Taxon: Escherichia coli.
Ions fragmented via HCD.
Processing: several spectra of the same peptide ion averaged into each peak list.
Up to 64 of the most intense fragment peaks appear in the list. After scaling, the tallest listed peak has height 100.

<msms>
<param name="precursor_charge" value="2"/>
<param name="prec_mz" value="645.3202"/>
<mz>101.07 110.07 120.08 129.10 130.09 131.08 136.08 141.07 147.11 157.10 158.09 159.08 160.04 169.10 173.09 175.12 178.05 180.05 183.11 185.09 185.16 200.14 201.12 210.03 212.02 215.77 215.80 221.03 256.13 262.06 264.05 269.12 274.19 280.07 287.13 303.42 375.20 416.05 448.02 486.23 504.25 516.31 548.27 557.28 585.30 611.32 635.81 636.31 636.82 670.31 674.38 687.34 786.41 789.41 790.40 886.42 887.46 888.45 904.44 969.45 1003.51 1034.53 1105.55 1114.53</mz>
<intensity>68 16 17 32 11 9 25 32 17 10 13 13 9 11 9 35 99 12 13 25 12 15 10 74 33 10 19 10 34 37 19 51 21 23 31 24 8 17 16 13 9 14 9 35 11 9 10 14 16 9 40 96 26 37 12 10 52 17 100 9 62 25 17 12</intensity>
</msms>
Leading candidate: GTQVDDGTLEVR
Confidence: 99%
Modifications: none; Chemical formula: C52H88N16O22; Calculated mass: 1288.6259 Da; Intensity explained: 38%; Backbone bonds with an ion: 8 of 11; Protein match: Outer membrane lipoprotein DolP (dolP, P64596); Organism: Escherichia coli
Peak annotations: y8 at 904.44; immonium Q at 101.07; y9 at 1003.51; b3-H2O at 269.12; y6 at 674.38; y7 at 789.41; y10-H2O++ at 557.28; y1 at 175.12; b2-H2O at 141.07; b3 at 287.13; y2 at 274.19; prec-H2O++ M+1 at 636.82; y4 at 516.31; prec-H2O++ at 636.31; y1-NH3 at 158.09; b2 at 159.08; y10-NH3 at 1114.53; y8-H2O at 886.42; a2 at 131.08